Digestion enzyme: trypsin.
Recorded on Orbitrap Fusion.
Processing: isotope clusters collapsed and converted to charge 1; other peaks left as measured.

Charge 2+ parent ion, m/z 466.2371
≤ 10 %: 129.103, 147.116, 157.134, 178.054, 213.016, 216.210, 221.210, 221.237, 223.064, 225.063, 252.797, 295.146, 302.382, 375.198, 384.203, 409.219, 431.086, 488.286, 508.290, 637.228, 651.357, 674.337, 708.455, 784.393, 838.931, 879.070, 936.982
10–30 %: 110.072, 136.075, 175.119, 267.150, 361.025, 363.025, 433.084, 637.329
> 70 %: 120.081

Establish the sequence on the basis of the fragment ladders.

Taking the precursor at m/z 466.2371 with its charge of 2+, we get a neutral mass of 930.460 Da.

y series, read from the C-terminus, starting from water plus a proton (19.018):
y1 175.119: +156.101 = R
y3 409.219: +234.100 = a gap (could be A + Y, or F + S, or H + P, in either order)
y4 508.290: +99.071 = V
y5 637.329: +129.039 = E
y6 784.393: +147.064 = F
MH+ minus the last y ion: 147.07 = F

Together the steps give FFEV[234.100 Da]R, with each open stretch written as its mass.

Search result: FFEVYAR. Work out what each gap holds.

YA accounts for the 234.100 gap (calc. 234.100).
The peptide's calculated mass is 930.460 Da.

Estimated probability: 98%
Annotation: 120.081 is immonium F; 136.075 is immonium Y; 175.119 is y1; 267.150 is a2; 295.146 is b2; 409.219 is y3; 508.290 is y4; 637.329 is y5; 784.393 is y6